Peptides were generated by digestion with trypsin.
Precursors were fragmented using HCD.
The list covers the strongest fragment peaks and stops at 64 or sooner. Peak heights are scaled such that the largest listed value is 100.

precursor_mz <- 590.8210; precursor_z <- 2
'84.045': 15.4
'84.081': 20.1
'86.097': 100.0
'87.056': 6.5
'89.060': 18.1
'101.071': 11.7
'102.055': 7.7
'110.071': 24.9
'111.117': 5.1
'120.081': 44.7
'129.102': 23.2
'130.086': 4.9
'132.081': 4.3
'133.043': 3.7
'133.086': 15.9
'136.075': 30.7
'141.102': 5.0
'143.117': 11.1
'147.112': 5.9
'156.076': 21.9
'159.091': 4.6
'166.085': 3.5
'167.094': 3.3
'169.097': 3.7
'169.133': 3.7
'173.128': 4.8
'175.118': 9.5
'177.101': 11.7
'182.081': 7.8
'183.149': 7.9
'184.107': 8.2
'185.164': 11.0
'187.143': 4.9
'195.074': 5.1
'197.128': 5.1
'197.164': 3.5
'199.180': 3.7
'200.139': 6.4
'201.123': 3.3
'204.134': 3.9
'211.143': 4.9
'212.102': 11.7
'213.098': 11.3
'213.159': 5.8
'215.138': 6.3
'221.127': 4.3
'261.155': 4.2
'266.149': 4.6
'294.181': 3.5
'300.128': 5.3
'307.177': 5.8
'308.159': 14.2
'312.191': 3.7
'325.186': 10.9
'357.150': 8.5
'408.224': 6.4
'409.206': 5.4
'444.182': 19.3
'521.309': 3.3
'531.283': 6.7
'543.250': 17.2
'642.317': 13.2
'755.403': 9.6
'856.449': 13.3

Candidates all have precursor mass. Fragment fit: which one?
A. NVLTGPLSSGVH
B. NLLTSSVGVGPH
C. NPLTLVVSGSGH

C

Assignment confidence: high, 99%
Peaks accounted for: 86.097 (Imm-L/I) | 110.071 (Imm-H) | 156.076 (y1) | 444.182 (y5) | 543.250 (y6) | 308.159 (b3-NH3) | 856.449 (y9) | 642.317 (y7) | 212.102 (b2) | 213.098 (y2) | 185.164 (int. LV-CO) | 325.186 (b3) | 755.403 (y8) | 357.150 (y4) | 184.107 (a2) | 183.149 (int. PL-CO) | 87.056 (a1) | 408.224 (b4-H2O) | 215.138 (int. LT) | 213.159 (int. LV) | 307.177 (b3-H2O) | 409.206 (b4-NH3) | 300.128 (y3) | 197.128 (int. LT-H2O) | 195.074 (b2-NH3) | 187.143 (int. LT-CO) | 211.143 (int. PL) | 312.191 (int. PLT) | 294.181 (int. PLT-H2O) | 521.309 (b5-H2O)